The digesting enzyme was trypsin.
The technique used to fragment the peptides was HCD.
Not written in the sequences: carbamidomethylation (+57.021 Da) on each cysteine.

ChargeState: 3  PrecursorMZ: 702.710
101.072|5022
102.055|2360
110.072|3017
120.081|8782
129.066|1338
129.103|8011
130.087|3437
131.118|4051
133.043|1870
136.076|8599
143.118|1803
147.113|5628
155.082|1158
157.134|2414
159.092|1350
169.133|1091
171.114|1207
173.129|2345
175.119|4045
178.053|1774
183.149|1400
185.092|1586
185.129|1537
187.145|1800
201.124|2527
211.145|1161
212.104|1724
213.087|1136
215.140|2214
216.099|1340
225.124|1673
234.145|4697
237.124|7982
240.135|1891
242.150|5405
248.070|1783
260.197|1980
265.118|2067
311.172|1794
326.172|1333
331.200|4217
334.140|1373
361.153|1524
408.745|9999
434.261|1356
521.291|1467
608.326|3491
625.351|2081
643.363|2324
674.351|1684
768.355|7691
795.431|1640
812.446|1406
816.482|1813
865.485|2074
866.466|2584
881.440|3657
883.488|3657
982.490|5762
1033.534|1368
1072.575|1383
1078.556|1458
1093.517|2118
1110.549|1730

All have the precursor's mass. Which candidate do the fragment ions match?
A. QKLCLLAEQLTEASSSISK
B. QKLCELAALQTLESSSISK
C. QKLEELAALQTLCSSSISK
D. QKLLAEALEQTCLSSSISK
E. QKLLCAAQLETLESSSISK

C
How many b and y ions match? 6 for A, 5 for B, 11 for C, 8 for D and 6 for E.

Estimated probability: 99%
Peak assignments: [(101.072, "a1"), (102.055, "Imm-E"), (129.103, "y1-H2O"), (130.087, "y1-NH3"), (133.043, "Imm-C(cam)"), (147.113, "y1"), (234.145, "y2"), (240.135, "b2-NH3"), (361.153, "int(LCS)"), (434.261, "y4"), (521.291, "y5"), (608.326, "y6"), (674.351, "y13-H2O^2"), (768.355, "y7"), (795.431, "b7-NH3"), (812.446, "b7"), (865.485, "b8-H2O"), (866.466, "b8-NH3"), (881.440, "y8"), (883.488, "b8"), (982.490, "y9"), (1093.517, "y10-NH3"), (1110.549, "y10")]